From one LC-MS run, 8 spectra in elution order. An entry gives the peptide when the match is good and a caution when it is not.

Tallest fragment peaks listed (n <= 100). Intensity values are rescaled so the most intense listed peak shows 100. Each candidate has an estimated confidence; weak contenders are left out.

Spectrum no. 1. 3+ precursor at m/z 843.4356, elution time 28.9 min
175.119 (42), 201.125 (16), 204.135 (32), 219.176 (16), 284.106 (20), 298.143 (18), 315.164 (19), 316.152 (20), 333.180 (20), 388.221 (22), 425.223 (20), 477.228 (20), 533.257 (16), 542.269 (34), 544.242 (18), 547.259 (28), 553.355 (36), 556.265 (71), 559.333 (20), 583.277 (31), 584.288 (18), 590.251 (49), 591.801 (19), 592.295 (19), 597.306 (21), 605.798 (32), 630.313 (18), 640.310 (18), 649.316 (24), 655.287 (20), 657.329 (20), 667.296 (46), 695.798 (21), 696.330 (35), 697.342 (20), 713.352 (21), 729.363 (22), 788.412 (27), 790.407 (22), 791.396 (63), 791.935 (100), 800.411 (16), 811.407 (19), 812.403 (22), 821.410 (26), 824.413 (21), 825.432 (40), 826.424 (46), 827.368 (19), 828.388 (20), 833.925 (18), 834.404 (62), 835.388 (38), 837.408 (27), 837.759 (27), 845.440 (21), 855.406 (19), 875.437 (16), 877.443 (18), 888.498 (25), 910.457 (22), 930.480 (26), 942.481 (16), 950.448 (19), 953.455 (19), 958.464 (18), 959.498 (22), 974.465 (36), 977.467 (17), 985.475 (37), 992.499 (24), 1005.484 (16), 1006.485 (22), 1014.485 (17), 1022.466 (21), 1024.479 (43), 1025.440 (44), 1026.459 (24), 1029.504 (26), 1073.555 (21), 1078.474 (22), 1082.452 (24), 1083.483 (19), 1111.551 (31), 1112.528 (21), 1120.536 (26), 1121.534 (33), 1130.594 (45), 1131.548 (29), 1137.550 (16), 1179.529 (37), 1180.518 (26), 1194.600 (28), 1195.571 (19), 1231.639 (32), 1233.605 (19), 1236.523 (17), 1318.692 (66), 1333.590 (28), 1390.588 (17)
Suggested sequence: WNTEDK[+14.0157]VSHVSTGGGASLELLEGK (prob. 25%) / WNTE[+14.0157]DKVSHVSTGGGASLELLEGK (prob. 10%) / WNTED[+14.0157]KVSHVSTGGGASLELLEGK (prob. 5%)
Precursor neutral mass: 2527.285 Da
Peak assignments, assuming the first: {"y2": 204.135, "y3": 333.180, "y8": 888.498, "y12": 1130.594, "y13": 1231.639, "y14": 1318.692, "b8": 974.465, "b9 2+": 556.265, "b10 2+": 605.798, "b11 2+": 649.316, "b19 2+": 985.475, "y3-H2O": 315.164, "y3-NH3": 316.152, "b2-NH3": 284.106, "b9-H2O 2+": 547.259, "b11-H2O 2+": 640.310, "b17-H2O 2+": 855.406, "prec-NH3 3+": 837.759}

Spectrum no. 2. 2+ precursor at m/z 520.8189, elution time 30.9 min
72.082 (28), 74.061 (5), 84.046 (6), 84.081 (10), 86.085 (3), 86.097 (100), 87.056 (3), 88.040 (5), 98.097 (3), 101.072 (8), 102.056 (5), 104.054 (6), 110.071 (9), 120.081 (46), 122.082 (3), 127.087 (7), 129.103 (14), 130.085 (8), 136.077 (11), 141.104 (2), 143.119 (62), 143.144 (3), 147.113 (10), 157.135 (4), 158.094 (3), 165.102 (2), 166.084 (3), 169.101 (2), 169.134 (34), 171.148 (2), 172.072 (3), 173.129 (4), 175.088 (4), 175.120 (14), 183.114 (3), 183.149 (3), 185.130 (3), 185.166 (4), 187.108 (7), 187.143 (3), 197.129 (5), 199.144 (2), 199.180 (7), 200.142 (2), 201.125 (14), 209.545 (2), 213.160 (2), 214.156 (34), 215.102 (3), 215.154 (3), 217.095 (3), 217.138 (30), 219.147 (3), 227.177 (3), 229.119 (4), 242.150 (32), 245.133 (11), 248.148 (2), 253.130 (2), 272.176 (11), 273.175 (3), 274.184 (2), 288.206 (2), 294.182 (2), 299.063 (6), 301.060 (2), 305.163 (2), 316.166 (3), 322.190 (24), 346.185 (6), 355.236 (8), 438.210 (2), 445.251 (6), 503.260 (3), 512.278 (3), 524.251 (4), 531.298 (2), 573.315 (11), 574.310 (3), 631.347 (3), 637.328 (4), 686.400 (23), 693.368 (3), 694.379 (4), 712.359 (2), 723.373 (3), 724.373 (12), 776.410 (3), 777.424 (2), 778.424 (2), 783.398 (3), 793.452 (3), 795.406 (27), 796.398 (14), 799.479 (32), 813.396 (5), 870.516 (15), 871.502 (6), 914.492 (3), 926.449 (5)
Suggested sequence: [+57.0215]-LAILQVGNR (prob. 85%)
Theoretical neutral mass: 1039.6138 Da; Bond coverage: 7 of 8; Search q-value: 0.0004; Precursor neutral mass: 1039.623 Da
Peak assignments: {"y1": 175.120, "y3": 346.185, "y4": 445.251, "y5": 573.315, "y6": 686.400, "y7": 799.479, "y8": 870.516, "b2": 242.150, "b3": 355.236, "y1-NH3": 158.094, "a1": 143.119, "a2": 214.156, "int AI-CO": 157.135, "int GN": 172.072, "int AI": 185.130, "int IL-CO": 199.180, "int IL": 227.177, "V immonium": 72.082, "Q-NH3 immonium": 84.046, "L/I immonium": 86.097, "N immonium": 87.056, "Q immonium": 101.072}

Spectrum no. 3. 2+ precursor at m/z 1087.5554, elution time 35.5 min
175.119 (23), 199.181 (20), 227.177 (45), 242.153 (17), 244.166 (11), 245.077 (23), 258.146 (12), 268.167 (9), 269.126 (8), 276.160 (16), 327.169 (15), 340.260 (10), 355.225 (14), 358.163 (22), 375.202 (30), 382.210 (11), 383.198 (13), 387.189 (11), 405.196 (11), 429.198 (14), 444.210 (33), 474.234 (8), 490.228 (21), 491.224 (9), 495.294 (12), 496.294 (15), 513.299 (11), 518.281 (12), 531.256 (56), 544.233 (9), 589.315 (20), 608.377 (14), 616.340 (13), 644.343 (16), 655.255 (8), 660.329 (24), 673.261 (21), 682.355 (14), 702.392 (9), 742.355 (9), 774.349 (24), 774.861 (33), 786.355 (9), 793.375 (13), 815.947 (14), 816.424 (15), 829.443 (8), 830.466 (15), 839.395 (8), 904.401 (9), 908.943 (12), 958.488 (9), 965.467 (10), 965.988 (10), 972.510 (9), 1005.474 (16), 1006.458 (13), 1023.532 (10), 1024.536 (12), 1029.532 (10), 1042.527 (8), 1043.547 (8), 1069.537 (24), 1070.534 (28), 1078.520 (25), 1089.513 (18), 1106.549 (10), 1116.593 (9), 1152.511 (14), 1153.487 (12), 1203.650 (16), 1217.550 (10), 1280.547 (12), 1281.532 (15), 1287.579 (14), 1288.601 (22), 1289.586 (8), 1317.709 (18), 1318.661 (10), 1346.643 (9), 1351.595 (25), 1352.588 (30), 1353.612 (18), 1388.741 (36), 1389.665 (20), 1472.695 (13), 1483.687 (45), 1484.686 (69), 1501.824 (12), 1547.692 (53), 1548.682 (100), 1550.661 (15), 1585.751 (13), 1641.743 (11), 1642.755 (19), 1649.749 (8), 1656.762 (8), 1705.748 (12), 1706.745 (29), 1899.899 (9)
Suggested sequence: DELADEIANSSGK[+14.0157]GALALEEK (prob. 85%)
Theoretical neutral mass: 2173.0750 Da; Bond coverage: 14 of 20; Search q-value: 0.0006; Precursor neutral mass: 2173.096 Da
Peak assignments: {"y2": 276.160, "y3": 405.196, "y4": 518.281, "y5": 589.315, "y6": 702.392, "y8": 830.466, "y12": 1203.650, "y13": 1317.709, "y14": 1388.741, "y15": 1501.824, "y16 2+": 815.947, "b2": 245.077, "b3": 358.163, "b4": 429.198, "b5": 544.233, "b6": 673.261, "b7": 786.355, "b15": 1472.695, "b16": 1585.751, "b16 2+": 793.375, "y2-H2O": 258.146, "y3-H2O": 387.189, "b6-H2O": 655.255, "b20-H2O 2+": 1005.474, "prec-H2O 2+": 1078.520}

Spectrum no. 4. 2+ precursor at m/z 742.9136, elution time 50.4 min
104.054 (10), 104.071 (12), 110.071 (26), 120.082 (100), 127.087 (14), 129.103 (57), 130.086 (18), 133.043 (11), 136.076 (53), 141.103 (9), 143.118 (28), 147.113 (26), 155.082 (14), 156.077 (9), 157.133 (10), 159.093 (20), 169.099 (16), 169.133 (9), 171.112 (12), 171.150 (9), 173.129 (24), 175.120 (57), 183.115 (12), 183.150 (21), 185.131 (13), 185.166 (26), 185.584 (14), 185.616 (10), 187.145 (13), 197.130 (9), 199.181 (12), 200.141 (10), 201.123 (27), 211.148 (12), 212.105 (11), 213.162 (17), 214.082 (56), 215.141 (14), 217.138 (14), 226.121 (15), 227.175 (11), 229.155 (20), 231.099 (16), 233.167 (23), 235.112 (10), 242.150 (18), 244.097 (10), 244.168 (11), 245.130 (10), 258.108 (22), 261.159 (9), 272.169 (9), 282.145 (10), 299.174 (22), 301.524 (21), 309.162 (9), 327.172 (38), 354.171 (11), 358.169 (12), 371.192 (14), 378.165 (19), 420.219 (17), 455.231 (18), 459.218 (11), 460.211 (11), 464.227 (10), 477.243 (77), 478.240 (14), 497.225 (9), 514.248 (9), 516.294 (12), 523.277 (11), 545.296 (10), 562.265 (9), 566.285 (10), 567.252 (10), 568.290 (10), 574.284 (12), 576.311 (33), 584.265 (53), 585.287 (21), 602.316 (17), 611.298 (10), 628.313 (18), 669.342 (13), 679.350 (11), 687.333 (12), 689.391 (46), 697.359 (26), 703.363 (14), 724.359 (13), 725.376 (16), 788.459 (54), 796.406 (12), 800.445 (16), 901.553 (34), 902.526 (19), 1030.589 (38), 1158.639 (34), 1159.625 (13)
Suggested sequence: [+27.9949]-GQIQEIVLVGGSTR (prob. 90%)
Theoretical neutral mass: 1483.7995 Da; Bond coverage: 10 of 13; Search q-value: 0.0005; Precursor neutral mass: 1483.813 Da
Peak assignments: {"y1": 175.120, "y4": 420.219, "y5": 477.243, "y6": 576.311, "y7": 689.391, "y8": 788.459, "y9": 901.553, "y10": 1030.589, "y11": 1158.639, "b2": 214.082, "b3": 327.172, "b4": 455.231, "b5": 584.265, "b6": 697.359, "b7": 796.406, "y5-NH3": 460.211, "b5-NH3": 567.252, "b6-H2O": 679.350, "a3": 299.174, "int IQE": 371.192}

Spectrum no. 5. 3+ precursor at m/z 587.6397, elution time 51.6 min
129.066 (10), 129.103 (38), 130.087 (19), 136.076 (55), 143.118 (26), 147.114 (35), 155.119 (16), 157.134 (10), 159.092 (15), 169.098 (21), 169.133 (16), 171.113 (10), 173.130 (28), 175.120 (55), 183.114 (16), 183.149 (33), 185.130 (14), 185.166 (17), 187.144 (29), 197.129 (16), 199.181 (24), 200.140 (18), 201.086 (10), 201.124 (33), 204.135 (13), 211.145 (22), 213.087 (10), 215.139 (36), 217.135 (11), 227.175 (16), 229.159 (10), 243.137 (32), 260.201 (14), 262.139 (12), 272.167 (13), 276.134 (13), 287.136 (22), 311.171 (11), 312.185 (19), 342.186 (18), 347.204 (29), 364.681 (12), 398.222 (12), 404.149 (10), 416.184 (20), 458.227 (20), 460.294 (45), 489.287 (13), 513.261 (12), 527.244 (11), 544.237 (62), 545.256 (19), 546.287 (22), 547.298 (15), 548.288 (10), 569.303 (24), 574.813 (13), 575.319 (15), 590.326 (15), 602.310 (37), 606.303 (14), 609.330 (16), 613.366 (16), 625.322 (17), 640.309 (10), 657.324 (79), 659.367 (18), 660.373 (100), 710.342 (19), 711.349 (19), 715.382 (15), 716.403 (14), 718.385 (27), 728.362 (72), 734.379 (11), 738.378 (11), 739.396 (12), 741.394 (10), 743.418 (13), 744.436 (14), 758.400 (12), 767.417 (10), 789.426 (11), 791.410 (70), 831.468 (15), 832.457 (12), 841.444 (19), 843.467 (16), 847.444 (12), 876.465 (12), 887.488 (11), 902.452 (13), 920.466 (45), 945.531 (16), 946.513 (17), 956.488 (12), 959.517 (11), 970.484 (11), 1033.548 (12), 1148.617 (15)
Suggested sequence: [+57.0215]-TQEQLALEMAELTAR (prob. 65%)
Precursor neutral mass: 1759.897 Da
Peak assignments: {"y1": 175.120, "y3": 347.204, "y4": 460.294, "y6": 660.373, "y7": 791.410, "y8": 920.466, "y9": 1033.548, "y11 2+": 609.330, "b2": 287.136, "b3": 416.184, "b4": 544.237, "b5": 657.324, "b6": 728.362, "b7": 841.444, "b8": 970.484, "y8-H2O": 902.452, "b5-NH3": 640.309, "b6-H2O": 710.342}

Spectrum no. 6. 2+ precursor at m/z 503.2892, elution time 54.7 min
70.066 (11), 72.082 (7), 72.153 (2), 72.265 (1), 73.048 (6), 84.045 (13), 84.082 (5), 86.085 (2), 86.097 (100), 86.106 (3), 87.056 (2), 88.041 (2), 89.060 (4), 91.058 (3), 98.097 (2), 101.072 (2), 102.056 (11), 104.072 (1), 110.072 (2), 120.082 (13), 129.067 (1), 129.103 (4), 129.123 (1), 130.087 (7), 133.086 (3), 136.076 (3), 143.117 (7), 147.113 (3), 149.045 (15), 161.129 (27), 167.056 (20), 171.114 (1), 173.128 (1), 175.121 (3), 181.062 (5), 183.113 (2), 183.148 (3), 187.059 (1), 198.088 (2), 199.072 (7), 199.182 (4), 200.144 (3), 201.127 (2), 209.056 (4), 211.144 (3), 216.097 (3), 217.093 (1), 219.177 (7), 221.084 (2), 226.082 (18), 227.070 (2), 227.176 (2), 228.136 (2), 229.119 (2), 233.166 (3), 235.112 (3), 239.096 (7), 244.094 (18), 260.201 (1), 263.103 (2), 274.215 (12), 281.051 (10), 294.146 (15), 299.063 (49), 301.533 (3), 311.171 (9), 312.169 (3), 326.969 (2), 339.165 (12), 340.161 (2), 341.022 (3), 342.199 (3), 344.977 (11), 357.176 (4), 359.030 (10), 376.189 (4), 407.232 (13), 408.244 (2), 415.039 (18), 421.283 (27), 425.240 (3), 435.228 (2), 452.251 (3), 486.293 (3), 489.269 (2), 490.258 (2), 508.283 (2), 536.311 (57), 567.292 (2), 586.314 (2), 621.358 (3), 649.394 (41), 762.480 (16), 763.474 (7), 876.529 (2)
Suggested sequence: unassigned
Precursor neutral mass: 1004.564 Da

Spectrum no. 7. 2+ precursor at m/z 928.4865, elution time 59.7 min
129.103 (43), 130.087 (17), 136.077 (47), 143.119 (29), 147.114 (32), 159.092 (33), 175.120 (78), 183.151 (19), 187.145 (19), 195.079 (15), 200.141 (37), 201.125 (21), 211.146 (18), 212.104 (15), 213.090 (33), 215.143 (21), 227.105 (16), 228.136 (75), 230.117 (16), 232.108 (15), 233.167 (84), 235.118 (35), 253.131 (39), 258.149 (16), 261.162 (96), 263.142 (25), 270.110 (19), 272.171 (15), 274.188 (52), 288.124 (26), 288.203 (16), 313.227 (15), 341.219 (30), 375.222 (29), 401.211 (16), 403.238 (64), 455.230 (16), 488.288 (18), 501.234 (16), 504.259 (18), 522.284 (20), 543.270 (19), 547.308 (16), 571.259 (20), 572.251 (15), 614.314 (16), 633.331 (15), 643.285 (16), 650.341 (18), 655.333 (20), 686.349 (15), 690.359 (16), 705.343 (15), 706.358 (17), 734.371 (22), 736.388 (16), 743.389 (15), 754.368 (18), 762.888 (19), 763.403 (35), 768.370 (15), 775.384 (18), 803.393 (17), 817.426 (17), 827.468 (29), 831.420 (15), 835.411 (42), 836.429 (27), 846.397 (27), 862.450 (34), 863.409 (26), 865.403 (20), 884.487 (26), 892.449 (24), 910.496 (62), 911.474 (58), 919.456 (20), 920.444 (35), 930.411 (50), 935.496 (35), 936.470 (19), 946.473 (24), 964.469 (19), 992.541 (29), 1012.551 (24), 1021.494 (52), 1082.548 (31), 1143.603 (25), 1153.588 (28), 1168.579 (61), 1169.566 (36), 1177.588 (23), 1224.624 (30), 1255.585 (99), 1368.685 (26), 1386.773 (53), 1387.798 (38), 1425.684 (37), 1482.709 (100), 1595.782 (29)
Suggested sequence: LFIGGLSFE[+57.0215]TTEESLR (prob. 70%)
Precursor neutral mass: 1854.958 Da
Peak assignments: {"y1": 175.120, "y2": 288.203, "y5": 633.331, "y6": 734.371, "y7": 835.411, "y8": 1021.494, "y10": 1255.585, "y11": 1368.685, "y12": 1425.684, "y13": 1482.709, "y14": 1595.782, "b2": 261.162, "b5": 488.288, "y15-NH3 2+": 863.409, "a2": 233.167, "prec-H2O 2+": 919.456, "int IGG": 228.136, "int IGGL": 341.219}

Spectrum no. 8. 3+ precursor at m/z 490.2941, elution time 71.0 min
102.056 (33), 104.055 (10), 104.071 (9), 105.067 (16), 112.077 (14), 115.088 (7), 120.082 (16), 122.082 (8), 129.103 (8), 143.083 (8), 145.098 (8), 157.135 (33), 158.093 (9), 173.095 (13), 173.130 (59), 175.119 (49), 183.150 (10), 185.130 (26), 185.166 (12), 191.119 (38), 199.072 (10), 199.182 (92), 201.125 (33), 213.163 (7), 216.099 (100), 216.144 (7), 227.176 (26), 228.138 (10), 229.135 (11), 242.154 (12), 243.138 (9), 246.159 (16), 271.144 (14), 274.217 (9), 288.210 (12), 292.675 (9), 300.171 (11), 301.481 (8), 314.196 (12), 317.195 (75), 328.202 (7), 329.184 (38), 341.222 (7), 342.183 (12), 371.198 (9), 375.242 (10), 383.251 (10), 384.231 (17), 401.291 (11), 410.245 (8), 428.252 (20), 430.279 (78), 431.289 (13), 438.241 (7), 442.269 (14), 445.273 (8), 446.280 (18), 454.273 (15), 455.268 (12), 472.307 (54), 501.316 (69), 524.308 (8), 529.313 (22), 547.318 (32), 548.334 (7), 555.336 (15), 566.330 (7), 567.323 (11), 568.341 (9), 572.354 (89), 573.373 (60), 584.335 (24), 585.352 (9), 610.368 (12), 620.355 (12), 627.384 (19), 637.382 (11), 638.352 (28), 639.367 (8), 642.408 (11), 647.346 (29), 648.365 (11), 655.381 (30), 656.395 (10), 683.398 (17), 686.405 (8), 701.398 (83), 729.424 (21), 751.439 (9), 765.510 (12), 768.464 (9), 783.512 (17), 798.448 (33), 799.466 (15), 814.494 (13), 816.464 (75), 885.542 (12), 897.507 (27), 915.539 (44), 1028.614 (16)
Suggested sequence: SLLNK[+27.9949]AIEAALAAR (prob. 90%)
Theoretical neutral mass: 1467.8409 Da; Bond coverage: 11 of 13; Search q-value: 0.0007; Precursor neutral mass: 1467.860 Da
Peak assignments: {"y1": 175.119, "y2": 246.159, "y3": 317.195, "y4": 430.279, "y5": 501.316, "y6": 572.354, "y7": 701.398, "b2": 201.125, "b4": 428.252, "b5 2+": 292.675, "b6": 655.381, "b7": 768.464, "b8": 897.507, "y1-NH3": 158.093, "y3-NH3": 300.171, "b4-H2O": 410.245, "b5-H2O": 566.330, "b5-NH3": 567.323, "b6-NH3": 638.352, "b7-NH3": 751.439, "b13-NH3 2+": 639.367, "a2": 173.130, "a6": 627.384, "int LLN": 341.222, "E immonium": 102.056}

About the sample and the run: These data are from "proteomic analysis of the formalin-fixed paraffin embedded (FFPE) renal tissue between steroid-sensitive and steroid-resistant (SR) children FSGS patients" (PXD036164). The analysed material came from Homo sapiens. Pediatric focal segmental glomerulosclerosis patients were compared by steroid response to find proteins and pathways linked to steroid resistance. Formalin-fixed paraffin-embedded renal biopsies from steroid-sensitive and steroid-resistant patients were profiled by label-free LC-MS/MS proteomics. Proteins were cut into peptides with trypsin. Instrument and fragmentation method: Q Exactive HF, HCD.